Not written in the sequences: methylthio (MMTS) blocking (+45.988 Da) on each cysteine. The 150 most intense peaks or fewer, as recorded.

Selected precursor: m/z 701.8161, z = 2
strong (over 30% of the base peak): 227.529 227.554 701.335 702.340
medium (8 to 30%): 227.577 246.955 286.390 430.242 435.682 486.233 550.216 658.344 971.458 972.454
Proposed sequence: ASGESPSEPMPTGR
Confidence in the match: 0.60
Precursor neutral mass: 1401.618 Da
Fragment matches: 971.458 = y9, 658.344 = y6, 486.233 = y9(2+), 972.454 = y9+i, 430.242 = y4

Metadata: The sample was prepared from Homo sapiens. Conditions of this sample: strain: HEK293T; material: whole-cell lysate; extract: none (whole-cell digest); pool: Control-PEROXO and HA-PEROXO cells combined, high pH fractionated. Digestion was done with trypsin. Instrument used: Q Exactive HF-X.